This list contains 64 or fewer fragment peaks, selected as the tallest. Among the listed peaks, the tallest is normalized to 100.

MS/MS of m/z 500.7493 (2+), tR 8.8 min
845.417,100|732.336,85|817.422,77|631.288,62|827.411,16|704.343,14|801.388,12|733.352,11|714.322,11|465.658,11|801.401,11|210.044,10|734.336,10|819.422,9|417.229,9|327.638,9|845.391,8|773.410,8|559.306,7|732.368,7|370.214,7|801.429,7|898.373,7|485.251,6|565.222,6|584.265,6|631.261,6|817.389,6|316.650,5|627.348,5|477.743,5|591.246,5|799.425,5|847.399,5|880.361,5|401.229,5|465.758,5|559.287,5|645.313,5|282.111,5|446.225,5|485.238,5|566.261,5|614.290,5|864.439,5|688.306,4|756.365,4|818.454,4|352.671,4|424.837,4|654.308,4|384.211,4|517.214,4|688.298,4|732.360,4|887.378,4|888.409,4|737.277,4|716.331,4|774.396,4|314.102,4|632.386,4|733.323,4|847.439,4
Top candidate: LMRDDTLH [0.99]
Elemental formula: C41H69N13O14S
Theoretical neutral mass: 999.4808 Da
Mass error: +3.3 ppm
Matched intensity: 56%
Bond coverage: 6 of 7
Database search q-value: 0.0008
Protein match: Cytochrome b-c1 complex subunit 7 (Uqcrb, Q9D855)
Residues whose order the peaks leave open: L1-M2
Annotation: b7 845.417 | b6 732.336 | a7 817.422 | b5 631.288 | b7-H2O 827.411 | a6 704.343 | b6-H2O 714.322 | y3 370.214 | b3 401.229 | y4 485.238 | y6 756.365 | b3-NH3 384.211

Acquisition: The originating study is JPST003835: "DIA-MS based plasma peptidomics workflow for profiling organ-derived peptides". Organism: Mus musculus. Recorded for this sample: material: liver; extract: endogenous peptide extract. Note that the peptides were measured with no protease digestion. Instrument: timsTOF HT.